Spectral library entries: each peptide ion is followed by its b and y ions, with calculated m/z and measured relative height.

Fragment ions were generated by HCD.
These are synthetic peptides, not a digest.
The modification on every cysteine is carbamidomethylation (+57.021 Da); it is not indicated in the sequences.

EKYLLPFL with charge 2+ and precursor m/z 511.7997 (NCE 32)
132.102 = 0.70 <y1>
258.145 = 0.25 <b2>
279.170 = 0.65 <y2>
372.718 = 0.06 <b6^2>
376.223 = 1.00 <y3>
421.208 = 0.15 <b3>
489.307 = 0.19 <y4>
534.292 = 0.25 <b4>
647.376 = 0.34 <b5>
744.429 = 0.09 <b6>
891.497 = 0.11 <b7>

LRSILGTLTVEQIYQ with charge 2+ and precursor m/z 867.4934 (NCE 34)
147.076 = 0.91 <y1>
270.192 = 0.04 <b2>
310.140 = 1.00 <y2>
357.224 = 0.03 <b3>
423.224 = 0.03 <y3>
427.777 = 0.01 <b8^2>
470.309 = 0.07 <b4>
478.300 = 0.16 <b9^2>
527.835 = 0.05 <b10^2>
551.282 = 0.03 <y4>
583.393 = 0.14 <b5>
592.356 = 0.08 <b11^2>
640.414 = 0.05 <b6>
656.385 = 0.05 <b12^2>
712.927 = 0.04 <b13^2>
741.462 = 0.14 <b7>
854.546 = 0.24 <b8>
955.594 = 0.34 <b9>
1054.662 = 0.32 <b10>
1183.704 = 0.50 <b11>
1311.763 = 0.66 <b12>
1424.847 = 0.33 <b13>
1587.911 = 0.10 <b14>

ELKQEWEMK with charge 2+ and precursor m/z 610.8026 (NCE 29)
147.113 = 0.56 <y1>
243.134 = 0.10 <b2>
278.153 = 0.83 <y2>
407.196 = 0.10 <y3>
489.739 = 1.00 <y7^2>
546.281 = 0.47 <y8^2>
593.275 = 0.91 <y4>
722.318 = 0.46 <y5>
850.376 = 0.88 <y6>
943.452 = 0.15 <b7>
978.471 = 0.66 <y7>

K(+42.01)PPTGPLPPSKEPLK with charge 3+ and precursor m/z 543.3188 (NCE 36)
147.113 = 0.16 <y1>
260.197 = 0.04 <y2>
268.166 = 0.13 <b2>
310.674 = 0.04 <b6^2>
351.213 = 0.01 <y6^2>
357.250 = 0.37 <y3>
365.218 = 0.03 <b3>
399.740 = 0.19 <y7^2>
448.266 = 0.63 <y8^2>
466.266 = 0.10 <b4>
486.292 = 0.05 <y4>
523.287 = 1.00 <b5>
581.845 = 0.04 <y11^2>
614.387 = 0.05 <y5>
620.340 = 0.07 <b6>
632.369 = 0.03 <y12^2>
636.353 = 0.03 <b12^2>
680.895 = 0.13 <y13^2>
701.419 = 0.13 <y6>
729.422 = 0.15 <y14^2>
733.424 = 0.52 <b7>
798.472 = 0.83 <y7>
895.525 = 0.77 <y8>
1008.609 = 0.01 <y9>
1162.683 = 0.03 <y11>
1263.731 = 0.01 <y12>

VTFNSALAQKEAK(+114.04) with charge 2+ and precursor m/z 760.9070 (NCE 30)
201.123 = 0.34 <b2>
261.156 = 0.65 <y1>
332.193 = 0.33 <y2>
348.192 = 0.02 <b3>
461.235 = 0.09 <y3>
462.235 = 0.10 <b4>
530.293 = 0.03 <y9^2>
530.793 = 0.02 <b10^2>
549.267 = 0.08 <b5>
587.315 = 0.06 <y10^2>
589.330 = 0.53 <y4>
595.314 = 0.03 <b11^2>
620.304 = 0.09 <b6>
660.849 = 0.09 <y11^2>
711.373 = 0.06 <y12^2>
717.389 = 0.32 <y5>
733.388 = 0.06 <b7>
788.426 = 1.00 <y6>
804.425 = 0.04 <b8>
901.510 = 0.63 <y7>
932.484 = 0.03 <b9>
972.547 = 0.42 <y8>
1059.579 = 0.44 <y9>
1060.579 = 0.29 <b10>
1173.622 = 0.26 <y10>
1189.621 = 0.10 <b11>
1260.658 = 0.08 <b12>
1320.691 = 0.10 <y11>

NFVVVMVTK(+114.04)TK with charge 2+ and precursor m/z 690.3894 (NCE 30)
147.113 = 0.03 <y1>
248.160 = 0.04 <y2>
262.119 = 0.68 <b2>
361.187 = 1.00 <b3>
460.255 = 0.28 <b4>
460.765 = 0.02 <y7^2>
490.298 = 0.13 <y3>
559.324 = 0.09 <b5>
591.346 = 0.27 <y4>
690.414 = 0.33 <y5>
789.433 = 0.01 <b7>
821.455 = 0.61 <y6>
920.523 = 0.83 <y7>
1019.592 = 0.93 <y8>
1118.660 = 0.37 <y9>

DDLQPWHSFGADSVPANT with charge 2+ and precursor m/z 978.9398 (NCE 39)
120.066 = 0.09 <y1>
231.061 = 0.22 <b2>
234.108 = 0.68 <y2>
305.146 = 0.13 <y3>
344.145 = 0.33 <b3>
402.198 = 1.00 <y4>
472.204 = 0.16 <b4>
569.257 = 0.15 <b5>
755.336 = 0.18 <b6>
892.395 = 0.22 <b7>
979.427 = 0.14 <b8>
1126.495 = 0.05 <b9>
1183.517 = 0.06 <b10>
1254.554 = 0.05 <b11>
1369.581 = 0.10 <b12>
1456.613 = 0.06 <b13>

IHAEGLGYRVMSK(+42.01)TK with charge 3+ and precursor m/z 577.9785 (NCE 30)
147.113 = 0.03 <y1>
248.160 = 0.03 <y2>
251.150 = 0.21 <b2>
322.187 = 0.04 <b3>
505.298 = 0.02 <y4>
556.300 = 0.01 <y9^2>
636.339 = 0.01 <y5>
641.353 = 0.11 <y11^2>
705.874 = 0.19 <y12^2>
735.407 = 0.01 <y6>
741.393 = 1.00 <y13^2>
809.922 = 0.06 <y14^2>
1111.593 = 0.01 <y9>

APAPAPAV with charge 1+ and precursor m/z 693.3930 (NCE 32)
169.097 = 0.12 <b2>
240.134 = 0.34 <b3>
286.176 = 1.00 <y3>
337.187 = 0.19 <b4>
357.213 = 0.07 <y4>
408.224 = 0.38 <b5>
454.266 = 0.30 <y5>
505.277 = 0.02 <b6>
525.303 = 0.11 <y6>